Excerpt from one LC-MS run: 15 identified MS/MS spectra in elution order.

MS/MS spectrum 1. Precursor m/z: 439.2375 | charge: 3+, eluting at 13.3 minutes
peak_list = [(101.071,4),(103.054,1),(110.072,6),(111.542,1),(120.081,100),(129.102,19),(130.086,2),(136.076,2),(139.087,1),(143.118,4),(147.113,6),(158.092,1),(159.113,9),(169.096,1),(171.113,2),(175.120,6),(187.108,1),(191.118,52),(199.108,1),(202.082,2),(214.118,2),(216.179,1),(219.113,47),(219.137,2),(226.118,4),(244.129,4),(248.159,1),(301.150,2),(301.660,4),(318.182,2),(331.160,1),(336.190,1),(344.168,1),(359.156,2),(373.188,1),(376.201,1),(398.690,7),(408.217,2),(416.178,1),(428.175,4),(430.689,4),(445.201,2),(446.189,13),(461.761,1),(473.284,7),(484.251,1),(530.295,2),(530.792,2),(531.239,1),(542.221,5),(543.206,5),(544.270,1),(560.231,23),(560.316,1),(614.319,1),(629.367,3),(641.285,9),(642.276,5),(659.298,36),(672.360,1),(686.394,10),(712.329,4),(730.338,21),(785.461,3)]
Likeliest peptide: AGQHHVGGVNAIR
ID confidence: 0.90
Monoisotopic mass: 1314.6905 Da
Precursor neutral mass: 1314.691 Da
Assignments: 175.120 = y1, 473.284 = y4, 629.367 = y6, 686.394 = y7, 785.461 = y8, 461.761 = y9^2+, 530.295 = y10^2+, 531.239 = b5, 344.168 = b7^2+, 158.092 = y1-NH3, 614.319 = y12-NH3^2+, 101.071 = a2, 110.072 = immonium H, 530.792 = y10^2+ iso1

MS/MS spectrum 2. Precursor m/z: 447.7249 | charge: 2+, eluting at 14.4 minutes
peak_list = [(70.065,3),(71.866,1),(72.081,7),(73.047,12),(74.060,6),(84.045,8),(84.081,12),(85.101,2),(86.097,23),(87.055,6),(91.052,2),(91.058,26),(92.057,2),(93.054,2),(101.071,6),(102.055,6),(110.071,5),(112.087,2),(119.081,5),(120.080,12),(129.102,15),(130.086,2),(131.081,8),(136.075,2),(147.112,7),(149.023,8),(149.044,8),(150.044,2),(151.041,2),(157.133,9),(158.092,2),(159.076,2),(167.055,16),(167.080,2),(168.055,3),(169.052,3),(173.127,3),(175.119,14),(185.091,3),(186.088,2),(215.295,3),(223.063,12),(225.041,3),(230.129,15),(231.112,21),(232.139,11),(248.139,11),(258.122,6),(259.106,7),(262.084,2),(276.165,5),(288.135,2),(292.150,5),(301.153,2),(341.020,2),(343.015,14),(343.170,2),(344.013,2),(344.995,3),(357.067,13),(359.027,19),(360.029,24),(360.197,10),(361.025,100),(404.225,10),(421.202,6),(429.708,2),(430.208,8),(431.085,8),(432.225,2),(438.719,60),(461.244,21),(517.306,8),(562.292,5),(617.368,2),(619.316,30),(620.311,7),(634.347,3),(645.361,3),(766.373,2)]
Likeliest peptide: QFGTTQGR
ID confidence: 0.99
Monoisotopic mass: 893.4355 Da
Organism: Nasonia vitripennis
Precursor neutral mass: 893.435 Da
Assignments: 175.119 = y1, 232.139 = y2, 360.197 = y3, 461.244 = y4, 562.292 = y5, 619.316 = y6, 766.373 = y7, 158.092 = y1-NH3, 343.170 = y3-NH3, 301.153 = y6-H2O^2+, 258.122 = b2-H2O, 259.106 = b2-NH3, 101.071 = a1, 248.139 = a2, 438.719 = precursor-H2O^2+, 74.060 = immonium T, 84.045 = immonium Q-NH3, 112.087 = immonium R-NH3, 120.080 = immonium F

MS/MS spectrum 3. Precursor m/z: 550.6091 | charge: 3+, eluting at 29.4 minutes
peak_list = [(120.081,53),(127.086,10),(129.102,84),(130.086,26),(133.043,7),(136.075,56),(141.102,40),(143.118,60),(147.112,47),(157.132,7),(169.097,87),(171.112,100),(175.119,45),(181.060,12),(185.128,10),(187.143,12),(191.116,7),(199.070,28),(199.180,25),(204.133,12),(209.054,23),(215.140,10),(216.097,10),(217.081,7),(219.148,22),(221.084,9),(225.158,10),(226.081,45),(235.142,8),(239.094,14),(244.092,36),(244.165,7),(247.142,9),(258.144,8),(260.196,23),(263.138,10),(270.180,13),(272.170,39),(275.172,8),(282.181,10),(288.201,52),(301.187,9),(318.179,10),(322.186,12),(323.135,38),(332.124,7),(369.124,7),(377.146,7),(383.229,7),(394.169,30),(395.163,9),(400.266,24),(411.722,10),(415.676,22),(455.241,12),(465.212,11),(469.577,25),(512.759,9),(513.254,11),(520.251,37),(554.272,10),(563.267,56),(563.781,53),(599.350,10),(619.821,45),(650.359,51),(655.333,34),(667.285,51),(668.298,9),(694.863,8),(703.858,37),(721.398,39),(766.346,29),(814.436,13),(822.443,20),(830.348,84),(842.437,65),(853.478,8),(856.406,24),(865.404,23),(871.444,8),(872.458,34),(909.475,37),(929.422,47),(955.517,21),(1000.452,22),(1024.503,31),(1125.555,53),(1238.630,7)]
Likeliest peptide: ENPAITDSTASYKPR
ID confidence: 0.99
Monoisotopic mass: 1648.8057 Da
Precursor neutral mass: 1648.805 Da
Assignments: 175.119 = y1, 272.170 = y2, 400.266 = y3, 650.359 = y5, 721.398 = y6, 822.443 = y7, 411.722 = y7^2+, 909.475 = y8, 455.241 = y8^2+, 1024.503 = y9, 512.759 = y9^2+, 1125.555 = y10, 1238.630 = y11, 619.821 = y11^2+, 655.333 = y12^2+, 703.858 = y13^2+, 469.577 = y13^3+, 244.092 = b2, 929.422 = b9, 1000.452 = b10, 554.272 = y10-H2O^2+, 694.863 = y13-H2O^2+, 226.081 = b2-H2O, 323.135 = b3-H2O, 394.169 = b4-H2O, 216.097 = a2, 282.181 = int PAI, 383.229 = int PAIT, 136.075 = immonium Y
Another precursor seems to contribute: VAVYM(ox)GC(cam)VGK/2 at m/z 550.27, with 147.112 = y1, 171.112 = b2, 204.133 = y2, 270.180 = b3, 520.251 = y5, 667.285 = y6, 830.348 = y7

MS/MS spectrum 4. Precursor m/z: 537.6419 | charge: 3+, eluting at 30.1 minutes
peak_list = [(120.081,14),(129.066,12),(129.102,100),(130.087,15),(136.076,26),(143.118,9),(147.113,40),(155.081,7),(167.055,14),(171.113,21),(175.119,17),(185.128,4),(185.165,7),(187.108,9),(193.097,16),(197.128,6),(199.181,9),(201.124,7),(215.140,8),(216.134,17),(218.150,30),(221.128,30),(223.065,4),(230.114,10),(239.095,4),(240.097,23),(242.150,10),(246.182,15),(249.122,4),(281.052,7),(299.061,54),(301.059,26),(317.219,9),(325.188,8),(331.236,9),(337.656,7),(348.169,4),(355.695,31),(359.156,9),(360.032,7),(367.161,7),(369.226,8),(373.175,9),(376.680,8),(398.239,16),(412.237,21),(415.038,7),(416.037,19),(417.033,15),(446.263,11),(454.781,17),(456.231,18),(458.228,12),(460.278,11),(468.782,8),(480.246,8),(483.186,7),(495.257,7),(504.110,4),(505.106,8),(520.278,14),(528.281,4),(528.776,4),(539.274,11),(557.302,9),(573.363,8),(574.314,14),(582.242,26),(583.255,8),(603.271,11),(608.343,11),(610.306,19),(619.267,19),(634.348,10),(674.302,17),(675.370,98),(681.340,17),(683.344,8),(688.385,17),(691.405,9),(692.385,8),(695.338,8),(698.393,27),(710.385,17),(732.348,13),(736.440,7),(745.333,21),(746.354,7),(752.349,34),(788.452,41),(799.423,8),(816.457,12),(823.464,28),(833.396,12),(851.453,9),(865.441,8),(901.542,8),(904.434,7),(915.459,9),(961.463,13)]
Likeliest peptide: SKKPGPDIITQEVAK
ID confidence: 0.99
Monoisotopic mass: 1609.9039 Da
Organism: Nasonia vitripennis
Precursor neutral mass: 1609.904 Da
Assignments: 147.113 = y1, 218.150 = y2, 317.219 = y3, 446.263 = y4, 574.314 = y5, 675.370 = y6, 788.452 = y7, 901.542 = y8, 557.302 = y10^2+, 634.348 = y12^2+, 698.393 = y13^2+, 216.134 = b2, 710.385 = b7, 355.695 = b7^2+, 823.464 = b8, 412.237 = b8^2+, 468.782 = b9^2+, 129.102 = y1-H2O, 130.087 = y1-NH3, 201.124 = y2-NH3, 688.385 = b13-H2O^2+, 359.156 = int TQE, 367.161 = int PGPD, 480.246 = int PGPDI

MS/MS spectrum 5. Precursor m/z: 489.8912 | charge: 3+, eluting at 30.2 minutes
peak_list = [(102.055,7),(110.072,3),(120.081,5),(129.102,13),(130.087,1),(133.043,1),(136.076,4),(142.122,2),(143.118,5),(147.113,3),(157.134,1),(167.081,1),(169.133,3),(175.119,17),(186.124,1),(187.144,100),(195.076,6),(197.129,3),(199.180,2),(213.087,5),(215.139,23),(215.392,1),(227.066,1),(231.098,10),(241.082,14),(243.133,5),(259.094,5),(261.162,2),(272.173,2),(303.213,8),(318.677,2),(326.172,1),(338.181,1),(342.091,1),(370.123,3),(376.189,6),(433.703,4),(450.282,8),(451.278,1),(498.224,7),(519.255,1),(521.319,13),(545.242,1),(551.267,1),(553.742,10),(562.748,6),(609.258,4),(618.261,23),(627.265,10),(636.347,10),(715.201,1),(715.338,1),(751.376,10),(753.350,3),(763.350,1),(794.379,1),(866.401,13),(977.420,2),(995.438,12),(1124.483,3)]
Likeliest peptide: TLEEEDDDAFKR
ID confidence: 0.99
Monoisotopic mass: 1466.6525 Da
Organism: Nasonia vitripennis
Precursor neutral mass: 1466.652 Da
Assignments: 175.119 = y1, 303.213 = y2, 450.282 = y3, 521.319 = y4, 261.162 = y4^2+, 636.347 = y5, 318.677 = y5^2+, 751.376 = y6, 376.189 = y6^2+, 866.401 = y7, 433.703 = y7^2+, 995.438 = y8, 498.224 = y8^2+, 1124.483 = y9, 562.748 = y9^2+, 627.265 = y10^2+, 215.139 = b2, 553.742 = y9-H2O^2+, 618.261 = y10-H2O^2+, 197.129 = b2-H2O, 326.172 = b3-H2O, 187.144 = a2, 231.098 = int EE-CO, 241.082 = int EE-H2O, 243.133 = int LE, 259.094 = int EE, 102.055 = immonium E, 120.081 = immonium F

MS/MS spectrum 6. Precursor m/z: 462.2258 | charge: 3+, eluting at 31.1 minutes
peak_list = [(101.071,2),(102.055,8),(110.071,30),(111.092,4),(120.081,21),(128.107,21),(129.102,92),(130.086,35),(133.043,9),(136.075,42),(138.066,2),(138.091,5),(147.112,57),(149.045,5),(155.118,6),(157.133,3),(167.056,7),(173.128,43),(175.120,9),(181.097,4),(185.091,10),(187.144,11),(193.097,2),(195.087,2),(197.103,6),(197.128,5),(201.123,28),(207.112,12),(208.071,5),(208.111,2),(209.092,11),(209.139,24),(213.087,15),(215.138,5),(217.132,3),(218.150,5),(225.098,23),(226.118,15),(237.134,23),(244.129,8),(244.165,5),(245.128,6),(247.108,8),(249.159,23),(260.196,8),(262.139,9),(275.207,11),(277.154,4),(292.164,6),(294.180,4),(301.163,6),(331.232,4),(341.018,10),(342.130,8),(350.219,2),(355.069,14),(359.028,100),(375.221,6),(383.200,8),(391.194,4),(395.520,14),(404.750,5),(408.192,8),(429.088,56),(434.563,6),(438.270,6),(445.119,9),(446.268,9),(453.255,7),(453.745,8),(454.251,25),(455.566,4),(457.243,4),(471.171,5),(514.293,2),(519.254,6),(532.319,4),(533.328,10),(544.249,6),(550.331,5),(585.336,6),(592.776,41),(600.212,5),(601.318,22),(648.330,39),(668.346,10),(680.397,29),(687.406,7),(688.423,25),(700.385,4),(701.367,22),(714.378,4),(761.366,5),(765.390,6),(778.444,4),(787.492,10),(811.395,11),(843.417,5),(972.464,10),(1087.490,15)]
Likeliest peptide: VTPDEEEFYKK
ID confidence: 0.99
Monoisotopic mass: 1383.6558 Da
Organism: Nasonia vitripennis
Precursor neutral mass: 1383.656 Da
Assignments: 147.112 = y1, 275.207 = y2, 438.270 = y3, 585.336 = y4, 714.378 = y5, 843.417 = y6, 972.464 = y7, 1087.490 = y8, 544.249 = y8^2+, 592.776 = y9^2+, 395.520 = y9^3+, 201.123 = b2, 129.102 = y1-H2O, 130.086 = y1-NH3, 173.128 = a2, 342.130 = int PDE, 471.171 = int PDEE, 600.212 = int PDEEE, 102.055 = immonium E, 120.081 = immonium F, 136.075 = immonium Y

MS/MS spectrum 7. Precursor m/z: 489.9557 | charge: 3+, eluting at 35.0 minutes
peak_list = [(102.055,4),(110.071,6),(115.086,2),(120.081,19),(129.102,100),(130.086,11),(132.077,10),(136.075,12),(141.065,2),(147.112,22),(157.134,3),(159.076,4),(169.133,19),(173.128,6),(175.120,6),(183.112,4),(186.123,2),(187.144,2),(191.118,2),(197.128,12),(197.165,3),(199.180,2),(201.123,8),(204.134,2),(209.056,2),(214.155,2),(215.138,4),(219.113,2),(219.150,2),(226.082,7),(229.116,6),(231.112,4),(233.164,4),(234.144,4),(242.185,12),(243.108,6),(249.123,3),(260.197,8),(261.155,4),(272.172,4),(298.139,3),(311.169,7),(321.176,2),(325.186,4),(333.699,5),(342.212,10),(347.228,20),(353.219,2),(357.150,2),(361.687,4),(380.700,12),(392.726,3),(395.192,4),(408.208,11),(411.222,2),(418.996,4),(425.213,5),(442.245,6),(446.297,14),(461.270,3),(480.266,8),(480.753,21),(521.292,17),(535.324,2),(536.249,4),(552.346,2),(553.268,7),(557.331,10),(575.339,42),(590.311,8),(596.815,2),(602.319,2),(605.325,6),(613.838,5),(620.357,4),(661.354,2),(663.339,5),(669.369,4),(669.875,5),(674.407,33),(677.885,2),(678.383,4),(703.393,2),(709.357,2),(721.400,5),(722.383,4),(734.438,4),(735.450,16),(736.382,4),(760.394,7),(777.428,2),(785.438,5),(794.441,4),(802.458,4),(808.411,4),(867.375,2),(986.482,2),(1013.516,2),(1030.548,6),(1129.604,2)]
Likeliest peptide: IKPVNNQVEVSLK
ID confidence: 0.99
Monoisotopic mass: 1466.8457 Da
Organism: Nasonia vitripennis
Precursor neutral mass: 1466.845 Da
Assignments: 147.112 = y1, 260.197 = y2, 347.228 = y3, 446.297 = y4, 575.339 = y5, 674.407 = y6, 802.458 = y7, 1030.548 = y9, 613.838 = y11^2+, 677.885 = y12^2+, 242.185 = b2, 552.346 = b5, 333.699 = b6^2+, 794.441 = b7, 129.102 = y1-H2O, 130.086 = y1-NH3, 215.138 = y4-NH3^2+, 557.331 = y5-H2O, 785.438 = y7-NH3, 392.726 = y7-H2O^2+, 1013.516 = y9-NH3, 605.325 = y11-NH3^2+, 669.369 = y12-NH3^2+, 535.324 = b5-NH3, 325.186 = b6-NH3^2+, 777.428 = b7-NH3, 311.169 = int PVN, 357.150 = int NNQ, 425.213 = int PVNN, 553.268 = int PVNNQ, 102.055 = immonium E, 669.875 = y12-NH3^2+ iso1

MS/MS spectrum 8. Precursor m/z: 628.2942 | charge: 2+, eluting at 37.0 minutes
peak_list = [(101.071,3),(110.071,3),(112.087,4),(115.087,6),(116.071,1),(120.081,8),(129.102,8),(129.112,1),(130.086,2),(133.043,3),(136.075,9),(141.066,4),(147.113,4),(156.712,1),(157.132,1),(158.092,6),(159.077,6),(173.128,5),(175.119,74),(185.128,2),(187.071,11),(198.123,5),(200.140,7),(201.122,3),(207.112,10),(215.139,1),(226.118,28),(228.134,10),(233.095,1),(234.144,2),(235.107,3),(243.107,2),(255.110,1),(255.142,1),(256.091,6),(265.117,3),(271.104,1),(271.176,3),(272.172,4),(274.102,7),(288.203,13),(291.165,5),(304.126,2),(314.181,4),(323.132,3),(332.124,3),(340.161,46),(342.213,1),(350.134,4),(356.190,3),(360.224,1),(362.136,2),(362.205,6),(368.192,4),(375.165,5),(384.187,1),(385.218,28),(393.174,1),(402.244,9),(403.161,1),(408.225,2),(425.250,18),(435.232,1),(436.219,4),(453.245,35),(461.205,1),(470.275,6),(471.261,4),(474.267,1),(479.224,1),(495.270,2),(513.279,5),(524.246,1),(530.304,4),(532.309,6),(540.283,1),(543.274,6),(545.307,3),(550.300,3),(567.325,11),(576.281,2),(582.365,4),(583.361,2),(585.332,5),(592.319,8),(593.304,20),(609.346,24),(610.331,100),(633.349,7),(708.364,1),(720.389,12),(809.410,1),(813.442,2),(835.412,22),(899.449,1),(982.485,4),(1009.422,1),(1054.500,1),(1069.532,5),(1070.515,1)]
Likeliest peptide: ADSFDSTGLAGSK
ID confidence: 0.99
Monoisotopic mass: 1254.5728 Da
Precursor neutral mass: 1254.574 Da
Assignments: 147.113 = y1, 234.144 = y2, 291.165 = y3, 362.205 = y4, 532.309 = y6, 633.349 = y7, 720.389 = y8, 835.412 = y9, 982.485 = y10, 187.071 = b2, 274.102 = b3, 129.102 = y1-H2O, 130.086 = y1-NH3, 256.091 = b3-H2O, 403.161 = b4-H2O, 159.077 = a2, 120.081 = immonium F

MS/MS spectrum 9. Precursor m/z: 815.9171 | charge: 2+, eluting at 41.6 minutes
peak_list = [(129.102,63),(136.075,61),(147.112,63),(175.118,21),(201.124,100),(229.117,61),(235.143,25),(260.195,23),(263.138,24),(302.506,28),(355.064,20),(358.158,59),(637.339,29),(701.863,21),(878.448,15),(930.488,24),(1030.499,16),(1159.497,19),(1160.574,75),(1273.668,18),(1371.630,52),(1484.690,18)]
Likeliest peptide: DLELTEEQRQELK
ID confidence: 0.99
Monoisotopic mass: 1629.8210 Da
Organism: Nasonia vitripennis
Precursor neutral mass: 1629.820 Da
Assignments: 147.112 = y1, 260.195 = y2, 930.488 = y7, 1160.574 = y9, 1273.668 = y10, 637.339 = y10^2+, 701.863 = y11^2+, 229.117 = b2, 358.158 = b3, 1371.630 = b11, 129.102 = y1-H2O, 201.124 = a2

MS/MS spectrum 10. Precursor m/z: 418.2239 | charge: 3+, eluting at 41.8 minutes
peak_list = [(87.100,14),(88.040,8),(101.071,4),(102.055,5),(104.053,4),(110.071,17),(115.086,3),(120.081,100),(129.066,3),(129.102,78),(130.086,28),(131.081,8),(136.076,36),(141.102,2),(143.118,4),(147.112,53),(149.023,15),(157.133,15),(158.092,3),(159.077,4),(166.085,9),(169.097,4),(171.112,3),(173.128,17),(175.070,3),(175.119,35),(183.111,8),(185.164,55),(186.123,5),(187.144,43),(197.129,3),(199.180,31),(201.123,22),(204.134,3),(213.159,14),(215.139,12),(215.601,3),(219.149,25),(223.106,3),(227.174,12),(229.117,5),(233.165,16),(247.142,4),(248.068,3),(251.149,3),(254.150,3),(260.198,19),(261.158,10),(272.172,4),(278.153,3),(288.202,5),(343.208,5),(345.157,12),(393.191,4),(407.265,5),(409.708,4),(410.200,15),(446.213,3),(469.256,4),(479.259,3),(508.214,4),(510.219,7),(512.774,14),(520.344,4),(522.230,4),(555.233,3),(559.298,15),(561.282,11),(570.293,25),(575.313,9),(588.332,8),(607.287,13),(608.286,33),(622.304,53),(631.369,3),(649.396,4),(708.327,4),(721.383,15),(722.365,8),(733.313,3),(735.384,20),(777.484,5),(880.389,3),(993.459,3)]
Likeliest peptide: LDSC(cam)KELFIK
ID confidence: 0.99
Monoisotopic mass: 1251.6533 Da
Organism: Nasonia vitripennis
Precursor neutral mass: 1251.650 Da
Assignments: 147.112 = y1, 260.198 = y2, 407.265 = y3, 204.134 = y3^2+, 520.344 = y4, 649.396 = y5, 777.484 = y6, 469.256 = y7^2+, 512.774 = y8^2+, 570.293 = y9^2+, 229.117 = b2, 733.313 = b6, 993.459 = b8, 129.102 = y1-H2O, 130.086 = y1-NH3, 631.369 = y5-H2O, 561.282 = y9-H2O^2+, 201.123 = a2, 88.040 = immonium D, 102.055 = immonium E, 120.081 = immonium F

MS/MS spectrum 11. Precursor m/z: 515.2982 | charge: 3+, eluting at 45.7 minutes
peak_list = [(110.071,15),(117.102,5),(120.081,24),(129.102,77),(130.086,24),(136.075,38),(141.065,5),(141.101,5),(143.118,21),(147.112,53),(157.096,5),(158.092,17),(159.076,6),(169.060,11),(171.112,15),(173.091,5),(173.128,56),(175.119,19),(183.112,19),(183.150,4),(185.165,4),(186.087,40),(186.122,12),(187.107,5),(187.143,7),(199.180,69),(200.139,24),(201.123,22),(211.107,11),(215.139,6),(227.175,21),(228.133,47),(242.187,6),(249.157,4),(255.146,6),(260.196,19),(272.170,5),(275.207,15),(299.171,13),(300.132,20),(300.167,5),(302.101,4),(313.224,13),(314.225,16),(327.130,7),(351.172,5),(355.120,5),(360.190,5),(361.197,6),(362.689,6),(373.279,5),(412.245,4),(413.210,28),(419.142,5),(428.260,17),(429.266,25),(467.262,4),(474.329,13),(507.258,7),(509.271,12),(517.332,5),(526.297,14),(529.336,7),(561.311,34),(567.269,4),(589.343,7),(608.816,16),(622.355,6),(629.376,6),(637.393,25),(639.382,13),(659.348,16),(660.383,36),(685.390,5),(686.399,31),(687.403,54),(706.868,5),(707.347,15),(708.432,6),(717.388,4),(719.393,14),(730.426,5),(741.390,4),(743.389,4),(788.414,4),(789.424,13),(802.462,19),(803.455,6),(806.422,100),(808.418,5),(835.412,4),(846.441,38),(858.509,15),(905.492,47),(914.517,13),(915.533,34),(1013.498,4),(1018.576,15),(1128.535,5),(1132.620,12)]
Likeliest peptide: ILNANLVSSDELKK
ID confidence: 0.90
Monoisotopic mass: 1542.8617 Da
Precursor neutral mass: 1542.873 Da
Assignments: 147.112 = y1, 275.207 = y2, 517.332 = y4, 719.393 = y6, 806.422 = y7, 905.492 = y8, 1018.576 = y9, 1132.620 = y10, 659.348 = y12^2+, 227.175 = b2, 526.297 = b5, 639.382 = b6, 129.102 = y1-H2O, 130.086 = y1-NH3, 788.414 = y7-H2O, 509.271 = b5-NH3, 622.355 = b6-NH3, 199.180 = a2, 313.224 = a3, 299.171 = int LNA, 300.132 = int NAN, 413.210 = int LNAN, 419.142 = int SSDE

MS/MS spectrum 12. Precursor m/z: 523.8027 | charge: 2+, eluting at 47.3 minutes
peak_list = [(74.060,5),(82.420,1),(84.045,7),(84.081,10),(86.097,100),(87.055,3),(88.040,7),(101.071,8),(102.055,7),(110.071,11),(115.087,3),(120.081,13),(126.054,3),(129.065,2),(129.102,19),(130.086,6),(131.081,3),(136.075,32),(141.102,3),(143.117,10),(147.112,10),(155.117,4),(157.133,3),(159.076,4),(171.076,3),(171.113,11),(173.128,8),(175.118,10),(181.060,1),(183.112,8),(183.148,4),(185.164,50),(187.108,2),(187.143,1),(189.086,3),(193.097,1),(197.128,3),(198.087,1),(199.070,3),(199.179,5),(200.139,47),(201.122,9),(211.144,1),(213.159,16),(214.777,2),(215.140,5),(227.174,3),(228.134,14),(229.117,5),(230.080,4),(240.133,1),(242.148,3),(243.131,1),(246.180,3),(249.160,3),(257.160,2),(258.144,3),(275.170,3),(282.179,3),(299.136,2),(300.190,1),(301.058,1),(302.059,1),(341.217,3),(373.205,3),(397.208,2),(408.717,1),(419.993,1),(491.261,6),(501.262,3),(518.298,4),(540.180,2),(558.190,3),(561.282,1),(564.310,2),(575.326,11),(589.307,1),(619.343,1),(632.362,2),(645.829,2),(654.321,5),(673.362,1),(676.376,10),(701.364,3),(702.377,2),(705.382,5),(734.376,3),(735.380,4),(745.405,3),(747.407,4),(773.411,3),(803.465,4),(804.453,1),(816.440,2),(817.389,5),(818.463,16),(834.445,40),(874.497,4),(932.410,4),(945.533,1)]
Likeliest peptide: LVSATGPFVR
ID confidence: 0.99
Monoisotopic mass: 1045.5920 Da
Organism: Nasonia vitripennis
Precursor neutral mass: 1045.591 Da
Assignments: 175.118 = y1, 518.298 = y4, 575.326 = y5, 676.376 = y6, 747.407 = y7, 834.445 = y8, 213.159 = b2, 300.190 = b3, 773.411 = b8, 257.160 = y2-NH3, 816.440 = y8-H2O, 408.717 = y8-H2O^2+, 282.179 = b3-H2O, 185.164 = a2, 240.133 = int VSA-H2O, 258.144 = int VSA, 74.060 = immonium T, 86.097 = immonium L/I, 120.081 = immonium F

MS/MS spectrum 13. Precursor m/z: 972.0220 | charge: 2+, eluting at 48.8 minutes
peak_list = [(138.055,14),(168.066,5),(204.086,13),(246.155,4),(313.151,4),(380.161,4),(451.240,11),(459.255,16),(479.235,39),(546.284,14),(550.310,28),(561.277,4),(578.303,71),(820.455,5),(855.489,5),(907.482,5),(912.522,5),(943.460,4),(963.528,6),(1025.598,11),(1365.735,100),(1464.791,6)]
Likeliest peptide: VNAGHVPGADLGPVISPQSK
ID confidence: 0.90
Monoisotopic mass: 1942.0272 Da
Precursor neutral mass: 1942.029 Da
Assignments: 459.255 = y4, 546.284 = y5, 855.489 = y8, 1025.598 = y10, 1365.735 = y14, 1464.791 = y15, 479.235 = b5, 578.303 = b6, 561.277 = b6-NH3, 451.240 = a5, 550.310 = a6, 313.151 = int SPQ

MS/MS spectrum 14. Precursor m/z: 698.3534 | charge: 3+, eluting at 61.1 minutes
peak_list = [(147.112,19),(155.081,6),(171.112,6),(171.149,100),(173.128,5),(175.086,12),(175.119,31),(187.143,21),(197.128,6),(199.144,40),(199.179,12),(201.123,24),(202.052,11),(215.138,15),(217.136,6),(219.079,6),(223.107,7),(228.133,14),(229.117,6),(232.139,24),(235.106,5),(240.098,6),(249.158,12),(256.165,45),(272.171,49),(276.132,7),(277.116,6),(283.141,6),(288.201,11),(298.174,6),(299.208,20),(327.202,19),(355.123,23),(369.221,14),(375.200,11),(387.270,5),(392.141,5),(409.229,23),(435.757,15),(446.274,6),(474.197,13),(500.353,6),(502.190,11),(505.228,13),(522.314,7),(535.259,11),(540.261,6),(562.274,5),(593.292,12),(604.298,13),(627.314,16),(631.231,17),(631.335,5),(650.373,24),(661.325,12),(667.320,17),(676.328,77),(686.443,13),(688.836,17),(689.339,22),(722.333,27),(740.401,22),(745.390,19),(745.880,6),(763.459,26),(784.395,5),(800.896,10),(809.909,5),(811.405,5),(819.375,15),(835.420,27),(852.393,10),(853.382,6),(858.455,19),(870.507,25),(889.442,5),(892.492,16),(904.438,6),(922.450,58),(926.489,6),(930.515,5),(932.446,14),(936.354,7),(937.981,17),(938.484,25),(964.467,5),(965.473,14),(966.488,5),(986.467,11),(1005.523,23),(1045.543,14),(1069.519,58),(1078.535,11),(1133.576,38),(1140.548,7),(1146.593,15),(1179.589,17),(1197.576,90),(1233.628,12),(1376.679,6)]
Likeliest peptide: AM(ox)GSLQIDFEDPSKVNVAR
ID confidence: 0.90
Monoisotopic mass: 2092.0259 Da
Organism: Nasonia vitripennis
Precursor neutral mass: 2092.038 Da
Assignments: 175.119 = y1, 686.443 = y6, 870.507 = y8, 435.757 = y8^2+, 631.335 = y11^2+, 1376.679 = y12, 688.836 = y12^2+, 745.390 = y13^2+, 937.981 = y17^2+, 219.079 = b2, 800.896 = y14-NH3^2+, 155.081 = b2-CH4SO, 689.339 = y12^2+ iso1, 938.484 = y17^2+ iso1

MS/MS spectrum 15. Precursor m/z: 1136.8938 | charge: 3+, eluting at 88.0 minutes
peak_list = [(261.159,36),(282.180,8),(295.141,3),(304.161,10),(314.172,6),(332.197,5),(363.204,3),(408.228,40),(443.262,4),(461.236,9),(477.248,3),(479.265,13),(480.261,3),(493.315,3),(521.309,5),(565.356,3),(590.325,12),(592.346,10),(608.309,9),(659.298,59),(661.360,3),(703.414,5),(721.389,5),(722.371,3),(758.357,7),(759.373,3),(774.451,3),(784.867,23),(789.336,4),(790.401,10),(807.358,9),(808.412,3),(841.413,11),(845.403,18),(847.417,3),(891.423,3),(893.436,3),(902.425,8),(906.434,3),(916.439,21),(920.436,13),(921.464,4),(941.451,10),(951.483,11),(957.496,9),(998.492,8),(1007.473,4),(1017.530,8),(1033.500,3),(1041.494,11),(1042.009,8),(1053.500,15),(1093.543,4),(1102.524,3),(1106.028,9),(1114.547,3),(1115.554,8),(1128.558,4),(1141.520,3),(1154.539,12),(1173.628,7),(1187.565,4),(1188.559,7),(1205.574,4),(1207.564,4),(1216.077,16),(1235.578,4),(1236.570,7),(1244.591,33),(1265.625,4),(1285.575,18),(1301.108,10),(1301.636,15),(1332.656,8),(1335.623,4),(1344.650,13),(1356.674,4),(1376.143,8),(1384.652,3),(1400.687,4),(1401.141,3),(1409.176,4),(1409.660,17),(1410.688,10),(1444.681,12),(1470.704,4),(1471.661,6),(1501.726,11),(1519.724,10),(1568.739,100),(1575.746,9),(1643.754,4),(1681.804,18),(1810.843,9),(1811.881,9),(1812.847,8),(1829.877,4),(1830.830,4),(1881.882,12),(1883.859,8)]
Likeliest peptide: IFFLAESLGGYESLAELPSVMTHASVPEEER
ID confidence: 0.99
Monoisotopic mass: 3407.6595 Da
Organism: Nasonia vitripennis
Precursor neutral mass: 3407.660 Da
Assignments: 304.161 = y2, 659.298 = y5, 758.357 = y6, 845.403 = y7, 916.439 = y8, 1053.500 = y9, 1154.539 = y10, 1285.575 = y11, 1384.652 = y12, 1471.661 = y13, 1568.739 = y14, 784.867 = y14^2+, 1681.804 = y15, 841.413 = y15^2+, 1810.843 = y16, 1881.882 = y17, 941.451 = y17^2+, 1041.494 = y19^2+, 1106.028 = y20^2+, 1187.565 = y21^2+, 1216.077 = y22^2+, 1244.591 = y23^2+, 1301.108 = y24^2+, 1344.650 = y25^2+, 1409.176 = y26^2+, 1444.681 = y27^2+, 261.159 = b2, 408.228 = b3, 521.309 = b4, 592.346 = b5, 721.389 = b6, 808.412 = b7, 1207.564 = y22-NH3^2+, 1235.578 = y23-H2O^2+, 1335.623 = y25-H2O^2+, 790.401 = b7-H2O, 1017.530 = b10-H2O, 493.315 = a4, 295.141 = int FF, 314.172 = int LAE, 332.197 = int FLA, 461.236 = int FLAE, 479.265 = int FFLA

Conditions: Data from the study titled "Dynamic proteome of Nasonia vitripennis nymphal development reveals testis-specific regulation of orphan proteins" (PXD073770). Sample organism: Nasonia vitripennis. Digestion enzyme: trypsin. Recorded on Q Exactive HF.